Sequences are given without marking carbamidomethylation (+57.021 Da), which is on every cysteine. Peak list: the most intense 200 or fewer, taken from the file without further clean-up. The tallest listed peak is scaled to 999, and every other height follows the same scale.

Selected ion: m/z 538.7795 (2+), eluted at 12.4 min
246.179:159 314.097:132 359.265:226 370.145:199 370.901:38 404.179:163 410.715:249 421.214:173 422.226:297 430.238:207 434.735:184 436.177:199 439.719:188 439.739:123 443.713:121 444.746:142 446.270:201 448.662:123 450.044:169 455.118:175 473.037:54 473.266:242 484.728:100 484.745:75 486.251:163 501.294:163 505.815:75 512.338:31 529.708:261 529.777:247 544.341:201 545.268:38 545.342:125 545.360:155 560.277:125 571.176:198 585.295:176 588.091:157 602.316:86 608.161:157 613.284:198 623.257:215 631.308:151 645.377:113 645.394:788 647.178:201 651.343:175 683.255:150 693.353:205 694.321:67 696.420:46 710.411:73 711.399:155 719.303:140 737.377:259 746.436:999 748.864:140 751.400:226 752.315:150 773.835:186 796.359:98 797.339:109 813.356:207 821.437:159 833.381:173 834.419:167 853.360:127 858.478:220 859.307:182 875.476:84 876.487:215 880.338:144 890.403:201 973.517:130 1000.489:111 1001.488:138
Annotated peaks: 246.179 is y2 +VK | 359.265 is y3 +L | 544.341 is y5 +AN | 645.394 is y6 +T | 746.436 is y7 +T | 875.476 is y8 +E | 314.097 is b3-NH3 | 529.777 is p-H2O++ | 545.342 is y5 M+1
Interpretation: SNETTANLVK, 99%
Modified residues: none
Molecular formula: C44H77N13O18
Monoisotopic mass: 1075.5510 Da
Mass error: -6.0 ppm
Intensity explained: 22%
Bond coverage: 6 of 9
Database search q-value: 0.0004
Source protein: tRNA (guanine(27)-N(2))-dimethyltransferase (TRMT1L, A5D7S3)
Location: 616-625
Order taken from the database: S1-N2, A6-N7, V9-K10

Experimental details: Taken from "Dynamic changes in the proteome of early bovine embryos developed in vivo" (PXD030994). The sample was sourced from Bos taurus. Conditions of this sample: strain: Holstein (donor dams); material: pooled embryos; setting: developed in vivo; time: blastocyst. Cleavage enzyme: trypsin. Mass spectrometer used: timsTOF Pro.